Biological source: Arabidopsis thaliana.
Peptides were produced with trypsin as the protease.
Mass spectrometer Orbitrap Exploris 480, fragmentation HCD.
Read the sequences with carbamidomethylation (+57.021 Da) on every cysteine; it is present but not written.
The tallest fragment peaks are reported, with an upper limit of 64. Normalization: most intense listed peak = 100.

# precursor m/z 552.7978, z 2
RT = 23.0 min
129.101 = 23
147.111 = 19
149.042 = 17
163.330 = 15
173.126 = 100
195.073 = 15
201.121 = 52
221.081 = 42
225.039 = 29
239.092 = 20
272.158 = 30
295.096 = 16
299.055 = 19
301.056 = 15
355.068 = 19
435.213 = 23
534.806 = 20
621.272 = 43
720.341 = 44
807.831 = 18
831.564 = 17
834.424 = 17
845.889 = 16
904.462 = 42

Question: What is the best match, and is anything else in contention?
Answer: TVALVGESGSGK, probability 99%

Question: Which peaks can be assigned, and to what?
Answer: y1-H2O = 129.101, y1 = 147.111, a2 = 173.126, b2 = 201.121, b3 = 272.158, y5 = 435.213, y7 = 621.272, y8 = 720.341, y10 = 904.462